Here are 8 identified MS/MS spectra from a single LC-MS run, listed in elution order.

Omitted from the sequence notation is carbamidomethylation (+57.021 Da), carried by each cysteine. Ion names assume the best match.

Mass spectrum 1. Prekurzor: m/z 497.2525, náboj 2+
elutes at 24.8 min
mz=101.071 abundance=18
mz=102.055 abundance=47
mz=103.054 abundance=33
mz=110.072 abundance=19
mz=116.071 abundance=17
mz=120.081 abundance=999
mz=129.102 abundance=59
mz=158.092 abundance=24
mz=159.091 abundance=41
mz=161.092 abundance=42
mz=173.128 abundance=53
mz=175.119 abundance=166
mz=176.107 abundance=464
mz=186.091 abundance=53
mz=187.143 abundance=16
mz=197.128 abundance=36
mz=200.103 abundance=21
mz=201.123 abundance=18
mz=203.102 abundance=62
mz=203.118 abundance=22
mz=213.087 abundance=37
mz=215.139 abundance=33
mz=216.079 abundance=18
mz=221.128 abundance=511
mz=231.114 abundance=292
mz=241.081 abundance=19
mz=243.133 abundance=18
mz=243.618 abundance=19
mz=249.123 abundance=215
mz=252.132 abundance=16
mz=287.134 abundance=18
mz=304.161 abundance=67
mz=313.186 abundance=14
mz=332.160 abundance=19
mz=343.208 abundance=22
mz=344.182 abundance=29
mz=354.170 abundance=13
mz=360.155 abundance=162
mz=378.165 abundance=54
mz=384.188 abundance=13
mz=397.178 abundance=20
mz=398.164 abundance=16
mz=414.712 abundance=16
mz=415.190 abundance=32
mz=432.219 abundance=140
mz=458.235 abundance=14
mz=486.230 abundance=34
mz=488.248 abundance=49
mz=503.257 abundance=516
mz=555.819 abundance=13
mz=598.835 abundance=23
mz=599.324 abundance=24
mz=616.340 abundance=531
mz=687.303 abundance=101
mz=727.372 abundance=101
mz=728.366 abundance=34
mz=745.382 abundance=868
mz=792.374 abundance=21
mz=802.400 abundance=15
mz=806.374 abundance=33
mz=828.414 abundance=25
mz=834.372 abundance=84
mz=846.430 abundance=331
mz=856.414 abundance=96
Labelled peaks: 175.119 [y1 +R]; 304.161 [y2 +E]; 432.219 [y3 +Q]; 503.257 [y4 +A]; 252.132 [y4²⁺]; 616.340 [y5 +L]; 745.382 [y6 +E]; 846.430 [y7 +T]; 249.123 [b2 +FT]; 378.165 [b3 +E]; 158.092 [y1-NH3]; 287.134 [y2-NH3]; 415.190 [y3-NH3]; 486.230 [y4-NH3]; 243.618 [y4-NH3²⁺]; 727.372 [y6-H2O]; 828.414 [y7-H2O]; 414.712 [y7-H2O²⁺]; 231.114 [b2-H2O]; 360.155 [b3-H2O]; 221.128 [a2]; 488.248 [precursor-H2O²⁺]; 200.103 [internal AQ]; 215.139 [internal EL-CO]; 243.133 [internal EL]; 313.186 [internal LAQ]; 344.182 [internal TEL]; 101.071 [Imm-Q]; 102.055 [Imm-E]; 120.081 [Imm-F]
Putative peptide: FTELAQER
P(correct): 0.99
Other contenders: none in contention
Cleavages seen: 7 of 7
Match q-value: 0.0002

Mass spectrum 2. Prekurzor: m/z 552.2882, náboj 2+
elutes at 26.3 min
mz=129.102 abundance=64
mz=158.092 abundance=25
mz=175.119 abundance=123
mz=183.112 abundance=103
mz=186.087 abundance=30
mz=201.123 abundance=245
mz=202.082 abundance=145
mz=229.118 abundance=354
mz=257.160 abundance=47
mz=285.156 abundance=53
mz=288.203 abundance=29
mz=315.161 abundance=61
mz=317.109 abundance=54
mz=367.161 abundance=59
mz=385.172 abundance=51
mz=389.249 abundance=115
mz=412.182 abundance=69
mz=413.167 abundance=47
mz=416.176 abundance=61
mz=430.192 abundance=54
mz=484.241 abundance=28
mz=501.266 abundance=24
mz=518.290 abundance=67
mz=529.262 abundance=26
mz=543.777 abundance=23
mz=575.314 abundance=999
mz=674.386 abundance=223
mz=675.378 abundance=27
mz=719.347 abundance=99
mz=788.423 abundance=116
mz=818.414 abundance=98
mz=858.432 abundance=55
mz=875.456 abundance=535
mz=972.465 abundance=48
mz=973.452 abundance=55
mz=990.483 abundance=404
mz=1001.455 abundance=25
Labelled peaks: 175.119 [y1 +R]; 288.203 [y2 +L]; 389.249 [y3 +T]; 518.290 [y4 +E]; 575.314 [y5 +G]; 674.386 [y6 +V]; 788.423 [y7 +N]; 875.456 [y8 +S]; 990.483 [y9 +D]; 229.118 [b2 +ID]; 430.192 [b4 +SN]; 529.262 [b5 +V]; 158.092 [y1-NH3]; 501.266 [y4-NH3]; 858.432 [y8-NH3]; 972.465 [y9-H2O]; 973.452 [y9-NH3]; 412.182 [b4-H2O]; 413.167 [b4-NH3]; 201.123 [a2]; 543.777 [precursor-NH3²⁺]; 202.082 [internal SN]; 317.109 [internal DSN]; 416.176 [internal DSNV]
Putative peptide: IDSNVGETLR
P(correct): 0.99
Other contenders: none in contention
Cleavages seen: 9 of 9
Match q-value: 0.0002

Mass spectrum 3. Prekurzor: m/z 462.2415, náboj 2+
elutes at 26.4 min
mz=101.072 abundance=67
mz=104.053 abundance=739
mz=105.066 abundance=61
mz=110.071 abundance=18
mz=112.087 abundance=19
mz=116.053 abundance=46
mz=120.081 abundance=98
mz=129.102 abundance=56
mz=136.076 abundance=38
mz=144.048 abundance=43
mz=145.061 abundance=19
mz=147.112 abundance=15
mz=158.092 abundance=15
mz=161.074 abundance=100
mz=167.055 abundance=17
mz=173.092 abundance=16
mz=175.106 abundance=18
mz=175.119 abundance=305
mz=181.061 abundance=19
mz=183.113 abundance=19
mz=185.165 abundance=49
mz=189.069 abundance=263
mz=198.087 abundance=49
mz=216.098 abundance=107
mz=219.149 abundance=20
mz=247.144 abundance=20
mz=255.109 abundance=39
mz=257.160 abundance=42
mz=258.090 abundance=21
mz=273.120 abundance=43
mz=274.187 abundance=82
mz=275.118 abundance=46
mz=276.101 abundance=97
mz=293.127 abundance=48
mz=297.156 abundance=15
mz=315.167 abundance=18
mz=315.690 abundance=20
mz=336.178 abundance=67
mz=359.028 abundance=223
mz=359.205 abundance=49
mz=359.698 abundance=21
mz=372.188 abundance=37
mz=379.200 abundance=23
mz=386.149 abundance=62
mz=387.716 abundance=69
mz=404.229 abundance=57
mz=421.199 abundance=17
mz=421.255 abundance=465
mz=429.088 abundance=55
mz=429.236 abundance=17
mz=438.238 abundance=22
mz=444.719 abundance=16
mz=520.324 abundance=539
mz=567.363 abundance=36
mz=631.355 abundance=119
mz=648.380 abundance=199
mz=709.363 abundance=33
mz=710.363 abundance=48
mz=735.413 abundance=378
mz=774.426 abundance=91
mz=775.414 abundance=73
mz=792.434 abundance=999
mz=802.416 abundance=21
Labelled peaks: 175.119 [y1 +R]; 274.187 [y2 +V]; 421.255 [y3 +F]; 520.324 [y4 +V]; 648.380 [y5 +Q]; 735.413 [y6 +S]; 792.434 [y7 +G]; 189.069 [b2 +MG]; 276.101 [b3 +S]; 158.092 [y1-NH3]; 257.160 [y2-NH3]; 404.229 [y3-NH3]; 631.355 [y5-NH3]; 359.205 [y6-H2O²⁺]; 359.698 [y6-NH3²⁺]; 774.426 [y7-H2O]; 775.414 [y7-NH3]; 387.716 [y7-H2O²⁺]; 258.090 [b3-H2O]; 386.149 [b4-H2O]; 161.074 [a2]; 145.061 [internal GS]; 198.087 [internal SQ-H2O]; 216.098 [internal SQ]; 219.149 [internal VF-CO]; 247.144 [internal VF]; 255.109 [internal GSQ-H2O]; 273.120 [internal GSQ]; 297.156 [internal SQV-H2O]; 315.167 [internal SQV]; 372.188 [internal GSQV]; 101.072 [Imm-Q]; 104.053 [Imm-M]; 112.087 [Imm-R-NH3]; 120.081 [Imm-F]
Putative peptide: MGSQVFVR
P(correct): 0.99
Other contenders: none in contention
Cleavages seen: 7 of 7
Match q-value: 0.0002

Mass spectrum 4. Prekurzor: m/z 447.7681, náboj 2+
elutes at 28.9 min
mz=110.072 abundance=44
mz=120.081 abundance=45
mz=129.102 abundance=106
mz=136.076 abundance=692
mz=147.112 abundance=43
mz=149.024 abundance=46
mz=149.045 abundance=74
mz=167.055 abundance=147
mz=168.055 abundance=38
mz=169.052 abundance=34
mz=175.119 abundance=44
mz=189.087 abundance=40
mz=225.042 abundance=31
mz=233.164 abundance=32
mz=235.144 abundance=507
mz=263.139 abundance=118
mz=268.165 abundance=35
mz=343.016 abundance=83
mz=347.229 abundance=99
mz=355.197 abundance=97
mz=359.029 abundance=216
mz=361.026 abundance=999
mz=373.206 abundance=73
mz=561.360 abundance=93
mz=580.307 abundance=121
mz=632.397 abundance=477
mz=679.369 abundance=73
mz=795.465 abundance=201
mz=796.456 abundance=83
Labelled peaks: 147.112 [y1 +K]; 347.229 [y3 +SI]; 561.360 [y5 +TL]; 632.397 [y6 +A]; 795.465 [y7 +Y]; 263.139 [b2 +VY]; 129.102 [y1-H2O]; 235.144 [a2]; 373.206 [internal ATLS]; 136.076 [Imm-Y]
Putative peptide: VYATLSIK
P(correct): 0.99
Other contenders: none in contention
Cleavages seen: 5 of 7
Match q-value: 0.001

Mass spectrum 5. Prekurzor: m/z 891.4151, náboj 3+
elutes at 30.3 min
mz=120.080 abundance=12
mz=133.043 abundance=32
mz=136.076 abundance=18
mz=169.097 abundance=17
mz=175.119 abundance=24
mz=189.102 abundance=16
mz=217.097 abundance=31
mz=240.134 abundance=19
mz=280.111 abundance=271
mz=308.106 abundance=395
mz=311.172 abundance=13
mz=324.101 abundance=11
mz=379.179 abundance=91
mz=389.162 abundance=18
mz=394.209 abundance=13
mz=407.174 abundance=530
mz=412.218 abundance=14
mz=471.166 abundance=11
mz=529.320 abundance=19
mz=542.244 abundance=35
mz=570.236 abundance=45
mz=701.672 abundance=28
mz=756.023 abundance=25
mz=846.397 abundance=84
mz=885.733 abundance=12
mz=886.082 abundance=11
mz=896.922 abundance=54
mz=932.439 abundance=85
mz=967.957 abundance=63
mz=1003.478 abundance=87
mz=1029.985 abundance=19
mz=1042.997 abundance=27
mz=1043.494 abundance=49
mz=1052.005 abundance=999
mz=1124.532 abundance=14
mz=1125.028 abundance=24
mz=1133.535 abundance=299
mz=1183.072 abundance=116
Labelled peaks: 175.119 [y1 +R]; 529.320 [y4 +PTR]; 846.397 [y16²⁺]; 896.922 [y17²⁺ +T]; 932.439 [y18²⁺ +A]; 967.957 [y19²⁺ +A]; 1003.478 [y20²⁺ +A]; 1052.005 [y21²⁺ +P]; 1133.535 [y22²⁺ +Y]; 756.023 [y22³⁺]; 1183.072 [y23²⁺ +V]; 308.106 [b2 +CF]; 407.174 [b3 +V]; 570.236 [b4 +Y]; 1042.997 [y21-H2O²⁺]; 1043.494 [y21-NH3²⁺]; 1124.532 [y22-H2O²⁺]; 1125.028 [y22-NH3²⁺]; 389.162 [b3-H2O]; 133.043 [a1]; 280.111 [a2]; 379.179 [a3]; 542.244 [a4]; 885.733 [precursor-NH3³⁺]; 169.097 [internal PA]; 240.134 [internal PAA]; 311.172 [internal PAAA]; 412.218 [internal PAAAT]; 120.080 [Imm-F]; 136.076 [Imm-Y]
Putative peptide: CFVYPAAATPYGACASAGAQEPTRR
P(correct): 0.90
Other contenders: none in contention
Cleavages seen: 10 of 24
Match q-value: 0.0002

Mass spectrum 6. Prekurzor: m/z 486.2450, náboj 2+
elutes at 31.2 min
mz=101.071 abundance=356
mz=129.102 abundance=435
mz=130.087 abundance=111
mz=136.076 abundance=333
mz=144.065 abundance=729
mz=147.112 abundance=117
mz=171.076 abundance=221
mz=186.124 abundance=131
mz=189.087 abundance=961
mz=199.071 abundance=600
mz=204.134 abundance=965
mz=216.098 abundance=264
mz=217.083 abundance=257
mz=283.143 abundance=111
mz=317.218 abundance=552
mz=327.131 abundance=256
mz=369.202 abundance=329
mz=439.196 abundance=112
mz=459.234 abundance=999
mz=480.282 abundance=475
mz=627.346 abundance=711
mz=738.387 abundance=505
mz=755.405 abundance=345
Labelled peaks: 147.112 [y1 +K]; 204.134 [y2 +G]; 317.218 [y3 +L]; 480.282 [y4 +Y]; 627.346 [y5 +F]; 755.405 [y6 +Q]; 217.083 [b2 +DT]; 129.102 [y1-H2O]; 130.087 [y1-NH3]; 186.124 [y2-H2O]; 738.387 [y6-NH3]; 199.071 [b2-H2O]; 327.131 [b3-H2O]; 189.087 [a2]; 439.196 [internal QFY]; 101.071 [Imm-Q]; 136.076 [Imm-Y]
Putative peptide: DTQFYLGK
P(correct): 0.99
Other contenders: none in contention
Cleavages seen: 6 of 7
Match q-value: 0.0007

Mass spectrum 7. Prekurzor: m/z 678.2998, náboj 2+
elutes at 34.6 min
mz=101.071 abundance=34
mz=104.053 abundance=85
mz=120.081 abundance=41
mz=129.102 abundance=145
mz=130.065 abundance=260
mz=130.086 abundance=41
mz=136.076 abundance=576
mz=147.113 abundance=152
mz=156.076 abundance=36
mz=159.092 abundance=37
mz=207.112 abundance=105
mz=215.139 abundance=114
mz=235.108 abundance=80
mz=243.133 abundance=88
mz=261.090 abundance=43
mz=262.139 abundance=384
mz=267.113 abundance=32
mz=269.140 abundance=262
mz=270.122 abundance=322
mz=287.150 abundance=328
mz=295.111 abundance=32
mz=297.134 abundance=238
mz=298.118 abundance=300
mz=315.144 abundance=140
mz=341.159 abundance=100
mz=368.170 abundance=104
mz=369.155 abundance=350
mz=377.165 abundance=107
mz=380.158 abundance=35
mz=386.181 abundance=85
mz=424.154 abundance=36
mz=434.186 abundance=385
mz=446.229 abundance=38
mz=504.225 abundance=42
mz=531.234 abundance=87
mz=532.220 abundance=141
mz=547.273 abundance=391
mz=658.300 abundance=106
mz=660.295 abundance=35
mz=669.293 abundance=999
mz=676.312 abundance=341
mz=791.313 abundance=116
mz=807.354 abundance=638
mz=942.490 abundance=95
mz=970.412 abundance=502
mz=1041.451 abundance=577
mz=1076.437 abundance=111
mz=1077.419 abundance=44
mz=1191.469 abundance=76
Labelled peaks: 147.113 [y1 +K]; 262.139 [y2 +D]; 377.165 [y3 +D]; 434.186 [y4 +G]; 547.273 [y5 +L]; 676.312 [y6 +E]; 807.354 [y7 +M]; 970.412 [y8 +Y]; 1041.451 [y9 +A]; 315.144 [b2 +QW]; 386.181 [b3 +A]; 129.102 [y1-H2O]; 130.086 [y1-NH3]; 658.300 [y6-H2O]; 297.134 [b2-H2O]; 298.118 [b2-NH3]; 368.170 [b3-H2O]; 369.155 [b3-NH3]; 531.234 [b4-H2O]; 532.220 [b4-NH3]; 791.313 [b6-H2O]; 1191.469 [b10-H2O]; 101.071 [a1]; 287.150 [a2]; 669.293 [precursor-H2O²⁺]; 207.112 [internal AY-CO]; 215.139 [internal EL-CO]; 235.108 [internal AY]; 243.133 [internal EL]; 261.090 [internal ME]; 267.113 [internal YM-CO]; 295.111 [internal YM]; 424.154 [internal YME]; 104.053 [Imm-M]; 136.076 [Imm-Y]; 159.092 [Imm-W]
Putative peptide: QWAYMELGDDK
P(correct): 0.99
Other contenders: none in contention
Cleavages seen: 9 of 10
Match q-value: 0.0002

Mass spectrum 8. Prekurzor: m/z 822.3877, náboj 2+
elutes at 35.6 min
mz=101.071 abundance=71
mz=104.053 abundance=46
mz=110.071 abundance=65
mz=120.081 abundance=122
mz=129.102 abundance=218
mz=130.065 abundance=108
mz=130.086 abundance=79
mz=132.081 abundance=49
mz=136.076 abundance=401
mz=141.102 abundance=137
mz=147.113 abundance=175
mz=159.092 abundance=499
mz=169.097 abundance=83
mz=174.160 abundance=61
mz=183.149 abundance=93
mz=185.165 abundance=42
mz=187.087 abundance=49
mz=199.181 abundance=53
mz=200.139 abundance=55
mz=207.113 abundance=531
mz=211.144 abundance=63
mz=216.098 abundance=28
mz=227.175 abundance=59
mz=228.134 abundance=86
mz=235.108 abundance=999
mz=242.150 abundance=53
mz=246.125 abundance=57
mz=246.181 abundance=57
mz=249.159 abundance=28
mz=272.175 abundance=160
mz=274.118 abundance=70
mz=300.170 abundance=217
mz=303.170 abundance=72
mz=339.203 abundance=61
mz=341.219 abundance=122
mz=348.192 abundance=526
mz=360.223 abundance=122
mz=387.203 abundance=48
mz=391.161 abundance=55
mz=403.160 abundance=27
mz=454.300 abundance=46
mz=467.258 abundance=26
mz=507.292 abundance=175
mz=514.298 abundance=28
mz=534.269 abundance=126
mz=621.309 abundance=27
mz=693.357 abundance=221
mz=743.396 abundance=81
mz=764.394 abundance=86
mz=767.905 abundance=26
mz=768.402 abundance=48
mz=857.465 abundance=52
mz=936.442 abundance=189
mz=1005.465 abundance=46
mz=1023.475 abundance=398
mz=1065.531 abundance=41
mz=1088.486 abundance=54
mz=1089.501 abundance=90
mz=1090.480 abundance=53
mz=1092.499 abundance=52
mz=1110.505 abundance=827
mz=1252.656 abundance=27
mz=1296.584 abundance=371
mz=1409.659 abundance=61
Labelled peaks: 147.113 [y1 +K]; 246.181 [y2 +V]; 360.223 [y3 +N]; 507.292 [y4 +F]; 693.357 [y6 +GE]; 764.394 [y7 +A]; 936.442 [y9 +DG]; 1023.475 [y10 +S]; 1110.505 [y11 +S]; 1296.584 [y12 +W]; 1409.659 [y13 +L]; 235.108 [b2 +AY]; 348.192 [b3 +L]; 534.269 [b4 +W]; 621.309 [b5 +S]; 129.102 [y1-H2O]; 130.086 [y1-NH3]; 1005.465 [y10-H2O]; 1092.499 [y11-H2O]; 207.113 [a2]; 246.125 [internal WS-CO]; 272.175 [internal LW-CO]; 274.118 [internal WS]; 300.170 [internal LW]; 387.203 [internal LWS]; 391.161 [internal EFN]; 120.081 [Imm-F]; 136.076 [Imm-Y]; 159.092 [Imm-W]
Putative peptide: AYLWSSDGAGEFNVK
P(correct): 0.99
Other contenders: none in contention
Cleavages seen: 11 of 14
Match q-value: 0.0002

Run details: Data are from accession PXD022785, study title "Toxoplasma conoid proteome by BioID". Organism of origin: Toxoplasma gondii RH. About 2 billion tachyzoites given 150 µM biotin for 24 h, lysed in RIPA, streptavidin magnetic bead enrichment, on-bead trypsin digestion, C18 desalting; nano-UPLC C18 30-min gradient, Q Exactive DDA top-20 HCD, positive mode. Proteolytic enzyme: trypsin. Data were collected on Q Exactive.